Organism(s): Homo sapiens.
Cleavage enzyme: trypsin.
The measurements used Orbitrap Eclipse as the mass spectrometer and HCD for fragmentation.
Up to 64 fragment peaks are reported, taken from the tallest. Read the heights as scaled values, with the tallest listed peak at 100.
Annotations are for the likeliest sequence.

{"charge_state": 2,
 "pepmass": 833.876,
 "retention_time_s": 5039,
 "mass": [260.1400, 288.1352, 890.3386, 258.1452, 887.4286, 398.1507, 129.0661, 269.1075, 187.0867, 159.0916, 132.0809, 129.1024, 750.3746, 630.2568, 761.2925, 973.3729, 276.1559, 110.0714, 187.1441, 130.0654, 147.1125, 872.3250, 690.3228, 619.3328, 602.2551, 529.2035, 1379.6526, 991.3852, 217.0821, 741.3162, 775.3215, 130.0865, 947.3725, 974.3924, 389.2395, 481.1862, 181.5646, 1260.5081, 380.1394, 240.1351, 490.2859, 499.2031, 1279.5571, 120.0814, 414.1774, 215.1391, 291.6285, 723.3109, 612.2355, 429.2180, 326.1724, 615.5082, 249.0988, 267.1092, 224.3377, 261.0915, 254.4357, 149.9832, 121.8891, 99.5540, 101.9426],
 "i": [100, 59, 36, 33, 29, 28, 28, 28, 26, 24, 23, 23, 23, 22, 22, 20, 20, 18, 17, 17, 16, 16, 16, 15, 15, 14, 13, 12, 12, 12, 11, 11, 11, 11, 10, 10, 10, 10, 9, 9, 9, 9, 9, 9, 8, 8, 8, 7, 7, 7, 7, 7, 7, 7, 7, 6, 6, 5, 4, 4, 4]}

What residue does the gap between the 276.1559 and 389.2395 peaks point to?
That is a gap of 113.0836, so it matches leucine or isoleucine (L/I) (residue mass 113.0841).

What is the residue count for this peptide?
It contains 13 residues.

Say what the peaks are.
imm H	110.07
imm F	120.08
y1-H2O	129.10
y1-NH3	130.09
y1	147.11
imm W	159.09
int. TI-CO	187.14
int. TI	215.14
int. TD	217.08
int. EH-H2O	249.10
y2-H2O	258.15
a2	260.14
int. ME	261.09
int. EH	267.11
int. HM	269.11
y2	276.16
b2	288.14
int. EHM-H2O	380.14
y3	389.24
int. EHM	398.15
int. FEH	414.18
y4	490.29
int. DFEH	529.20
y5	619.33
y11^2	690.32
y6	750.37
y7	887.43
b10-H2O	1260.51

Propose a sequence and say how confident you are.
TWTDFEHMETIEK
Confidence in the match: firm, 99%
Also possible: -

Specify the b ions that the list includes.
b2.

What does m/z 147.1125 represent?
At m/z 147.1125 the ion is y1, which denotes the last residue (K), charge 1+.

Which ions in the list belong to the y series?
y1, y2, y3, y4, y5, y6, y7 and y11.

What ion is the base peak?
m/z 260.1400: a2, the first 2 residues (TW), charge 1+, minus CO.